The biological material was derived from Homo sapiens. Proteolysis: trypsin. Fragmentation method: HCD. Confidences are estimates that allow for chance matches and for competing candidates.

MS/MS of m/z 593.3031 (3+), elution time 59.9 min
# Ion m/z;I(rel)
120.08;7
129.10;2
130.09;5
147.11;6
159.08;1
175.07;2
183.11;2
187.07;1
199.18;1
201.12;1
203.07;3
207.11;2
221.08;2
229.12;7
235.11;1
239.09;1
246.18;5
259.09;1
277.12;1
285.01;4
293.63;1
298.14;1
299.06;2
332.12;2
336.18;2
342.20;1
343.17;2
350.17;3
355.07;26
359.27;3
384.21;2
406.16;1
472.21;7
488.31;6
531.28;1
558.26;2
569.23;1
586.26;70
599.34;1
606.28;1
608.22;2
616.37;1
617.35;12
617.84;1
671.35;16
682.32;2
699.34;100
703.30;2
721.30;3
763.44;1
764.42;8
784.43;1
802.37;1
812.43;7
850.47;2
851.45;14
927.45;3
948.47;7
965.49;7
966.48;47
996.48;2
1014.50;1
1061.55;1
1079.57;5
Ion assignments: 147.11 (y1); 246.18 (y2); 359.27 (y3); 488.31 (y4); 617.35 (y5); 764.42 (y6); 851.45 (y7); 966.48 (y8); 1079.57 (y9); 343.17 (b3); 472.21 (b4); 586.26 (b5); 293.63 (b5^2+); 699.34 (b6); 350.17 (b6^2+); 812.43 (b7); 927.45 (b8); 129.10 (y1-18); 130.09 (y1-17); 599.34 (y5-18); 948.47 (y8-18); 1061.55 (y9-18); 531.28 (y9-18^2+); 569.23 (b5-17); 996.48 (b9-18); 558.26 (a5); 671.35 (a6); 784.43 (a7); 159.08 (DA-28 internal); 175.07 (DS-28 internal); 187.07 (DA internal); 201.12 (ID-28 internal); 203.07 (DS internal); 207.11 (SF-28 internal); 229.12 (ID internal); 235.11 (SF internal); 259.09 (Q[+0.9840]E internal); 277.12 (FQ[+0.9840] internal); 342.20 (LID internal); 406.16 (FQ[+0.9840]E internal); 120.08 (imm F)
Plausible peptides:
1) RDAENLIDSFQ[+0.9840]EIVK (very high)
Theoretical neutral mass: 1776.8894 Da | Mass error: -1.1 ppm | Matched intensity: 84% | Bonds covered: 12 of 14 | Protein's organism: Homo sapiens